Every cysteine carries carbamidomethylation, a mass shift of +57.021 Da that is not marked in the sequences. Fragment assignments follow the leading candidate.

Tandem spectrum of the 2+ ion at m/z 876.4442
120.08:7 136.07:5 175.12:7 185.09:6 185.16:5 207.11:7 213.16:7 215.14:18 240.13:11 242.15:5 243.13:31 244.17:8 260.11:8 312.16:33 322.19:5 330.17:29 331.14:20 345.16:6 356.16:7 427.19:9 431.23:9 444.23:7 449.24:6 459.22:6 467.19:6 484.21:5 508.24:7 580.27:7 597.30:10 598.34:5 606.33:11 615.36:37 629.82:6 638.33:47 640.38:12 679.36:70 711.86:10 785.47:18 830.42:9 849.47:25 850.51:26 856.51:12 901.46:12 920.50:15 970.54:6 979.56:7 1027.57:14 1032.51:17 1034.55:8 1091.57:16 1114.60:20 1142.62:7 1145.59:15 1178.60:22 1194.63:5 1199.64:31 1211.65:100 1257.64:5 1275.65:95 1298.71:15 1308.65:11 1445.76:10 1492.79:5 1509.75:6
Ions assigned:
175.12: y1
322.19: y2
679.36: y5
849.47: y7
920.50: y8
1034.55: y9
1091.57: y10
1178.60: y11
1275.65: y12
638.33: y12++
711.86: y13++
1509.75: y14
243.13: b2
330.17: b3
615.36: y5-CH4SO
785.47: y7-CH4SO
856.51: y8-CH4SO
970.54: y9-CH4SO
1027.57: y10-CH4SO
1114.60: y11-CH4SO
1211.65: y12-CH4SO
1257.64: y12-H2O
606.33: y12-CH4SO++
629.82: y12-NH3++
1445.76: y14-CH4SO
312.16: b3-H2O
459.22: b4-H2O
215.14: a2
185.09: int PS
242.15: int AGI
356.16: int PSGN
427.19: int PSGNA
484.21: int PSGNAG
120.08: imm. F
Candidate: LESFPSGNAGIPM(+15.99)IFR
Certainty: almost certain, 99%
Lower-ranked matches: none
Monoisotopic mass: 1750.8712 Da
Precursor mass error: +1.5 ppm
Explained intensity: 70%
From protein: Alveolin domain containing intermediate filament IMC7 (IMC7, S8GJM7)
Observed mass: 1750.874 Da

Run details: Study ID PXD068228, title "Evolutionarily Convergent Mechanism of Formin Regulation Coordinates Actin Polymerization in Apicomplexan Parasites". The sample was prepared from Toxoplasma gondii ME49. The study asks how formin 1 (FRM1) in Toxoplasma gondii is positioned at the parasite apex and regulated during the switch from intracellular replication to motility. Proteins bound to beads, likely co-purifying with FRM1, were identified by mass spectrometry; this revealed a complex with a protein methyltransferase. Experimental condition: strain: ME49; extract: in-gel tryptic digest. Digestion: trypsin. The experiment used Orbitrap Eclipse as its mass spectrometer.